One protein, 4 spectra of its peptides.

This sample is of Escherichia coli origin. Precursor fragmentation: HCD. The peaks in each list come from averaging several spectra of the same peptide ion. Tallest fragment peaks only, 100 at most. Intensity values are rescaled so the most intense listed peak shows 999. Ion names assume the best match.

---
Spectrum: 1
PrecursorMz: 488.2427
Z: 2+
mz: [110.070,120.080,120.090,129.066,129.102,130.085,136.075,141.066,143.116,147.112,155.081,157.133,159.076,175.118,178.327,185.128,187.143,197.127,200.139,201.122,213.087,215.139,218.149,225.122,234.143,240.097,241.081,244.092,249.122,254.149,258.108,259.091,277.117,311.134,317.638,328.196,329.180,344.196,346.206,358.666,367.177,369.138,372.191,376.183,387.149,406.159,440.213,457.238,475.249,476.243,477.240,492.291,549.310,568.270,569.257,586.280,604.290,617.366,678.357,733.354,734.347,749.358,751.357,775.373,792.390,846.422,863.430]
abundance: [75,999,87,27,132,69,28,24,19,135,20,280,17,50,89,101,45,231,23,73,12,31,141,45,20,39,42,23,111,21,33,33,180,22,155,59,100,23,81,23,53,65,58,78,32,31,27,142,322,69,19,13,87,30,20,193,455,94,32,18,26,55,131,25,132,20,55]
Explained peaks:
- y1 +K, 147.112
- y2 +A, 218.149
- y3 +Q, 346.206
- y4 +E, 475.249
- y5 +E, 604.290
- y6 +F, 751.357
- y6^2, 376.183
- b2 +E(pyro)L, 225.122
- b3 +F, 372.191
- y1-H2O, 129.102
- y1-NH3, 130.085
- y2-H2O, 200.139
- y2-NH3, 201.122
- y3-H2O, 328.196
- y3-NH3, 329.180
- y4-H2O, 457.238
- y5-H2O, 586.280
- y6-H2O, 733.354
- y6-H2O^2, 367.177
- a2, 197.127
- a3, 344.196
- int(EQ-H2O), 240.097
- int(EE-H2O), 241.081
- int(FE-CO), 249.122
- int(EQ), 258.108
- int(EE), 259.091
- int(FE), 277.117
- int(EEQ-H2O), 369.138
- int(EEQ), 387.149
- int(FEE), 406.159
- imm. F, 120.080
Candidates, best first: {"E(pyro)LFEEQAK": "99%"}

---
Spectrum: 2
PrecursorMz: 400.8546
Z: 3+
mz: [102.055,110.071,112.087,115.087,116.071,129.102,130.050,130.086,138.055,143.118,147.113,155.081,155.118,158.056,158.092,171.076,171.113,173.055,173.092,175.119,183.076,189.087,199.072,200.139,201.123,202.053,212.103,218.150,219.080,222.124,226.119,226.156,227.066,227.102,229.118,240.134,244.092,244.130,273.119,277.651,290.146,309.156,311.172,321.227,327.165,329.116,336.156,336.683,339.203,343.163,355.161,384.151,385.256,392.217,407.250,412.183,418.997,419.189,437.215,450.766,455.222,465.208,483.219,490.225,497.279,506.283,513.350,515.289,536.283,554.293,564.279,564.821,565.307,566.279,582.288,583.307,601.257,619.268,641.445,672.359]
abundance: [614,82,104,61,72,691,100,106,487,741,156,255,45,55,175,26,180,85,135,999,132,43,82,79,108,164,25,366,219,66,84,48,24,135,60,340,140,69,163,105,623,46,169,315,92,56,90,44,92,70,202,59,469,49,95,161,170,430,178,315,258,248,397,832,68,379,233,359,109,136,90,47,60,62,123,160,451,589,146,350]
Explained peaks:
- y1 +R, 175.119
- y2 +D, 290.146
- y3 +E, 419.189
- y4 +A, 490.225
- y5 +E, 619.268
- b2 +E(pyro)K, 240.134
- b3 +D, 355.161
- b4 +G, 412.183
- b5 +A, 483.219
- b6 +V, 582.288
- y1-NH3, 158.092
- y2-NH3, 273.119
- y5-H2O, 601.257
- b2-H2O, 222.124
- b5-H2O, 465.208
- b6-H2O, 564.279
- a3, 327.165
- a5, 455.222
- a6, 554.293
- int(DGA), 244.092
- int(DGAV), 343.163
- imm. E, 102.055
- imm. R-NH3, 112.087
Candidates, best first: {"E(pyro)KDGAVEAEDR": "99%"}

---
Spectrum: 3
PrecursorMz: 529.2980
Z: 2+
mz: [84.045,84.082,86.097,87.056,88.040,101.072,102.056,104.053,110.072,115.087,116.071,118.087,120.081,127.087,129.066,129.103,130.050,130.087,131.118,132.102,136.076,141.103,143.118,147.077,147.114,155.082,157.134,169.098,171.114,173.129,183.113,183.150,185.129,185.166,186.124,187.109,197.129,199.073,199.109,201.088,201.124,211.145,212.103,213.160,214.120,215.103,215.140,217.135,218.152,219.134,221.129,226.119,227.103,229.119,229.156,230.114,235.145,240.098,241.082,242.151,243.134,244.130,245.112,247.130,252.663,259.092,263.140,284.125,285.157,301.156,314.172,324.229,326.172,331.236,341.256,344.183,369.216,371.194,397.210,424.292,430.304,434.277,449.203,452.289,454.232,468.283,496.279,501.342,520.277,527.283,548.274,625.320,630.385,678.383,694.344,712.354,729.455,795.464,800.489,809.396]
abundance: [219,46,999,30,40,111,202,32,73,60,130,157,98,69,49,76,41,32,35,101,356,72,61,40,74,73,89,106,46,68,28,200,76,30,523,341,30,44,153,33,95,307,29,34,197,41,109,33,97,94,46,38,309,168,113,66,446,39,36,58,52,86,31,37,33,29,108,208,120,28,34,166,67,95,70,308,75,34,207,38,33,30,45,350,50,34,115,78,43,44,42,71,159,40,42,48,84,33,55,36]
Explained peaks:
- y1 +K, 147.114
- y2 +A, 218.152
- y3 +L, 331.236
- y4 +V, 430.304
- y5 +A, 501.342
- y6 +E, 630.385
- y7 +V, 729.455
- y8 +A, 800.489
- y1-H2O, 129.103
- y1-NH3, 130.087
- y2-NH3, 201.124
- b2-H2O, 240.098
- b2-NH3, 241.082
- a1, 102.056
- a2, 230.114
- int(AVEA), 371.194
- imm. E-H2O, 84.045
- imm. K-NH3, 84.082
- imm. L/I, 86.097
- imm. Q, 101.072
Candidates, best first: {"EQAVEAVLAK": "99%"}

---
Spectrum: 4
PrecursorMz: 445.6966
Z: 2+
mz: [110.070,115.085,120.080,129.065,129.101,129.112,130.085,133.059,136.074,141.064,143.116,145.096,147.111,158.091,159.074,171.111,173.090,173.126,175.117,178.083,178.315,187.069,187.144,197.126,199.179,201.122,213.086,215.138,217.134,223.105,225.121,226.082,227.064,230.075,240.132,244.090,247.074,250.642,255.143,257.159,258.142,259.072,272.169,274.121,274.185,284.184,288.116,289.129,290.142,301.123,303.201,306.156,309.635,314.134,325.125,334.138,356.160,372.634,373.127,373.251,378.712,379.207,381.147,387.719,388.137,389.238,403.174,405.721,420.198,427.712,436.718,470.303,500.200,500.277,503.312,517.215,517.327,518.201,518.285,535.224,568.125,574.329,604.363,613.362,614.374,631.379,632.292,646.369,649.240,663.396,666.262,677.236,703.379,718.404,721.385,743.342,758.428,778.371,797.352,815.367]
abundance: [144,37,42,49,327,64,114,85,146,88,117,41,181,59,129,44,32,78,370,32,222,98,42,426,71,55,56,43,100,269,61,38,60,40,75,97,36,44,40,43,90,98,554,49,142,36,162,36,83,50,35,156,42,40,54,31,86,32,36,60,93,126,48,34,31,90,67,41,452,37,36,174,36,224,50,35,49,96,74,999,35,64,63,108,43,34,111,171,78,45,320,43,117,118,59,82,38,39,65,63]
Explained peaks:
- y1 +R, 175.117
- y2 +M, 306.156
- y3 +N, 420.198
- y4 +D, 535.224
- y5 +M, 666.262
- b2 +E(pyro)L, 225.121
- b3 +M, 356.160
- y1-NH3, 158.091
- y2-NH3, 289.129
- y3-NH3, 403.174
- y4-H2O, 517.215
- y4-NH3, 518.201
- y5-NH3, 649.240
- y5-NH3^2, 325.125
- a2, 197.126
- imm. R, 129.112
Candidates, best first: {"E(pyro)LMDNMR": "99%"}

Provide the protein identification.
Trigger factor (tig, P0A850).

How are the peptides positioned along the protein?
EKDGAVEAEDR (153-163), ELFEEQAK (335-342), ELMDNMR (393-399), EQAVEAVLAK (405-414).

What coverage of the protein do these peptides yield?
The coverage comes to 36 of 432 residues, or 8%.